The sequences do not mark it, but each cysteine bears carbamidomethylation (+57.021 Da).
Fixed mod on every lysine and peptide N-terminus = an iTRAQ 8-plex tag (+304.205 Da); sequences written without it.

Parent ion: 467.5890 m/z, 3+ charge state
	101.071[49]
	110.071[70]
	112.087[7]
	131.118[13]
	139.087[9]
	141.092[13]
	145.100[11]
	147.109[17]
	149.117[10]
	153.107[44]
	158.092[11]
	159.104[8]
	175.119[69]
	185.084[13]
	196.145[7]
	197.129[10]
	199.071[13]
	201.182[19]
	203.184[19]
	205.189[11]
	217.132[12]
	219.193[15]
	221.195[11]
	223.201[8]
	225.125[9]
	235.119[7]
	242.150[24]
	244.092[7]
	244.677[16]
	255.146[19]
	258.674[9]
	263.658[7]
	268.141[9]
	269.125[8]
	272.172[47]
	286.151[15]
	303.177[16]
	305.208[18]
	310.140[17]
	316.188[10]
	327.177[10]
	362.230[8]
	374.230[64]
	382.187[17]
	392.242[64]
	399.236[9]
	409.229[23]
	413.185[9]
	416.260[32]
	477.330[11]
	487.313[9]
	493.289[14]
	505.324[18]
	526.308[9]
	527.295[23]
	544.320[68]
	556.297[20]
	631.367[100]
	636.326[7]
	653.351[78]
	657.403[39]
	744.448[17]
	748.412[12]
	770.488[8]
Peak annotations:
ion	m/z
immonium Q	101.071
immonium H	110.071
immonium R-NH3	112.087
y1-NH3	158.092
y1	175.119
y2-NH3	255.146
y2	272.172
y5++	327.177
int. PFH	382.187
b1	392.242
y3	409.229
a2	477.330
b2-H2O	487.313
b2	505.324
y4	556.297
y5-NH3	636.326
y5	653.351
b4	748.412
Leading candidate: SLQDPFHPR, very high, 99%
PTMs: only the fixed ones; Calculated mass: 1399.7515 Da; Mass error: -4.5 ppm; Cleavages seen: 7 of 8; From protein: Transcription elongation factor A like 4 (TCEAL4, A0A452G541); Residues: 192-200; Neutral mass: 1399.745 Da; Order not shown by the fragments: Q3-D4

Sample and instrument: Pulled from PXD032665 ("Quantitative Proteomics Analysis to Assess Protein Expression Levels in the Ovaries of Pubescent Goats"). Biological source: Capra hircus. Sample conditions: strain: Anhui white goat; material: ovary; itraq mix: prepubertal and pubertal ovaries. Peptides were generated by digestion with trypsin. Measurements were performed with Q Exactive HF as the instrument.